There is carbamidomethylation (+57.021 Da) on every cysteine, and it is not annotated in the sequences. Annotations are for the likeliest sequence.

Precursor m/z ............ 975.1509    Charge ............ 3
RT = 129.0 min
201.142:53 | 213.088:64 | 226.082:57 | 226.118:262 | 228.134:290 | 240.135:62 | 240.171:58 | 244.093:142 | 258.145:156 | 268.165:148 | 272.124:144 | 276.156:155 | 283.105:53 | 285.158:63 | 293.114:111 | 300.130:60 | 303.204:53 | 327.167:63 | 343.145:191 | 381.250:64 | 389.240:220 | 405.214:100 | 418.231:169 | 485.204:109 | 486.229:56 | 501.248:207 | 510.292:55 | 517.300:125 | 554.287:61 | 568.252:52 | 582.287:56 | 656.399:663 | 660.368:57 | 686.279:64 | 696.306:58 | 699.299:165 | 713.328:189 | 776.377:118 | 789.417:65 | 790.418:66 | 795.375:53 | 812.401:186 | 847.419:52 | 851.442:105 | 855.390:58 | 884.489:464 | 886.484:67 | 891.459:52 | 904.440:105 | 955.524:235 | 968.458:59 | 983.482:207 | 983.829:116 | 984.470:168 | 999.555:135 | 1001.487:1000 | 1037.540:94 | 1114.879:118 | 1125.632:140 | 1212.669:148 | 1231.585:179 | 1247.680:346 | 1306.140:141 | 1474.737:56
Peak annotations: 303.204: y_3+; 418.231: y_4+; 517.300: y_5+; 776.377: y_8+; 847.419: y_9+; 904.440: y_10+; 1001.487: y_11+; 501.248: y_11++; 1231.585: y_13+; 405.214: b_4+; 660.368: b_7+; 789.417: b_8+; 999.555: b_10+; 983.482: y_11-H2O+; 984.470: y_11-NH3+; 226.118: internal PGA; 272.124: internal AAE; 485.204: internal PGAGSD; 790.418: b_8+ 13C
Peptide: YLGALAAEPIIASYCVTEPGAGSDVN(deam)GVK, probability 0.90
Modifications: deamidation on N26 | Precursor error: -0.4 ppm | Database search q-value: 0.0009 | Organism: Caenorhabditis elegans | Measured neutral mass: 2922.431 Da

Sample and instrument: Species of origin: Caenorhabditis elegans. Experimental condition: material: whole animals, neuronal proteins labelled by TurboID; genotype: pan-neuronal pkc-1(A160E) gain of function; pan-neuronal TurboID; time: young adult; extract: streptavidin-enriched proteins, total peptides. Digestion: trypsin. MS/MS on Q Exactive HF, fragmentation by HCD.